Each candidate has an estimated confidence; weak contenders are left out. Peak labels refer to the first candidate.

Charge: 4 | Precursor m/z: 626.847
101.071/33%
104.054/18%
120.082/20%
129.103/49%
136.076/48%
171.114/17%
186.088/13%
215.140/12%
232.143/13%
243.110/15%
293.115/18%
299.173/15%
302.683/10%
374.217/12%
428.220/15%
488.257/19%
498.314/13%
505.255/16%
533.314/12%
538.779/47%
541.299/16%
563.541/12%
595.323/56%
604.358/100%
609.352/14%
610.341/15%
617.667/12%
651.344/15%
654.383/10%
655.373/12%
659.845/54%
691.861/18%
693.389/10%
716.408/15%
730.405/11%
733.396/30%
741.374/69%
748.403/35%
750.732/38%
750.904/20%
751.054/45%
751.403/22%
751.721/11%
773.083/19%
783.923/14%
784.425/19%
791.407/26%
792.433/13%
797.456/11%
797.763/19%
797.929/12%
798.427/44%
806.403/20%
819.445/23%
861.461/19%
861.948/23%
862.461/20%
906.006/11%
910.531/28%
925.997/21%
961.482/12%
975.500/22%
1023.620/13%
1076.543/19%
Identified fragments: immonium Q = 101.071, immonium F = 120.082, immonium Y = 136.076, b(2) = 171.114, GQ internal = 186.088, LT internal = 215.140, y(2) = 232.143, NQ internal = 243.110, YE internal = 293.115, b(3) = 299.173, y(5)++ = 302.683, b(4) = 428.220, y(8)++ = 488.257, KQIY internal = 533.314, y(9)++ = 538.779, b(5) = 541.299, y(10)++ = 595.323, y(5) = 604.358, y(15)+++ = 617.667, b(6) = 654.383, y(11)++ = 659.845, y(6) = 733.396, y(12)++ = 741.374, y(20)+++ = 797.763, y(13)++ = 797.929, y(7) = 861.461, y(14)++ = 861.948, y(7) isotope = 862.461, b(8) = 910.531, y(15)++ = 925.997, y(8) = 975.500, b(9) = 1023.620, y(9) = 1076.543
Candidate sequences: {"LGQELIKQIYELTNQEPFKGR": "99%"}
Modified residues: none
Elemental formula: C113H182N30O34
Calculated mass: 2503.3435 Da
Share of listed intensity explained: 58%
Protein match: Maltodextrin phosphorylase (SAMN02745219_00188, A0A1M6AL29)
Location: 544-564
Neutral mass: 2503.359 Da
Order not shown by the fragments: P17-K19, G20-R21

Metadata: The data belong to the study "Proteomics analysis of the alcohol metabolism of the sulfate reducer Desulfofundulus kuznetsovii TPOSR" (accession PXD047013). Source organism: Desulfofundulus sp. TPOSR. Conditions of this sample: strain: TPOSR (DSM 110707); genome: GCF_011393055.1; material: cells; treatment: lactate (20 mM) as electron donor; time: mid-exponential phase. Digestion of the proteins employed trypsin. Instrument and fragmentation method: Orbitrap Exploris 480, HCD.